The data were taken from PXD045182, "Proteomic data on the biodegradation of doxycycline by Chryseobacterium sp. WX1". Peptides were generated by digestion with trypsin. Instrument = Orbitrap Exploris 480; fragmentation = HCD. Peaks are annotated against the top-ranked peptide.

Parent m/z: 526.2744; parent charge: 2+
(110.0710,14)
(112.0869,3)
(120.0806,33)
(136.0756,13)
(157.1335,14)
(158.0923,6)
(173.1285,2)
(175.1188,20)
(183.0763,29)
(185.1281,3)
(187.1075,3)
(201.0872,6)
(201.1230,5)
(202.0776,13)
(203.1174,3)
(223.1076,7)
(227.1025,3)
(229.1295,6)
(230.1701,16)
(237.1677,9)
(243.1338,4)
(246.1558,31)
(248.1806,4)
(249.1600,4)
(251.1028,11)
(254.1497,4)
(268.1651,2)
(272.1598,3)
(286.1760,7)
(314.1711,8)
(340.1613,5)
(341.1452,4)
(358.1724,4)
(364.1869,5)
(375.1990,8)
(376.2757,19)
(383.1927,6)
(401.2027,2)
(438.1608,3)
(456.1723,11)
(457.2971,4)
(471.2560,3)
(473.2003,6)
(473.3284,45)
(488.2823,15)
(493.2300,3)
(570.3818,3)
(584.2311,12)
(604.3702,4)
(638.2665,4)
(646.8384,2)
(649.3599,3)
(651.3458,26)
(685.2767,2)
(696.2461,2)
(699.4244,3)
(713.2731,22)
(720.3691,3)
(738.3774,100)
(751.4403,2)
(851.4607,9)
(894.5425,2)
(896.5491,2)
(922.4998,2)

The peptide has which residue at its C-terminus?
Arginine, symbol R.

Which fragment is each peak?
175.12: y1, 246.16: y2, 375.20: y3, 488.28: y4, 651.35: y5, 738.38: y6, 851.46: y7, 922.50: y8, 201.09: b2, 314.17: b3, 401.20: b4, 158.09: y1-17, 229.13: y2-17, 358.17: y3-17, 471.26: y4-17, 720.37: y6-18, 183.08: b2-18, 383.19: b4-18, 286.18: a3, 157.13: int AI-28, 173.13: int IS-28, 185.13: int AI, 201.12: int IS, 223.11: int SY-28, 243.13: int IE, 251.10: int SY, 254.15: int AIS-18, 272.16: int AIS, 364.19: int ISY, 493.23: int SYIE, 112.09: R-17 immonium, 136.08: Y immonium

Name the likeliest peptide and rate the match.
(ac)-SAISYIEAR
Posterior probability: 0.99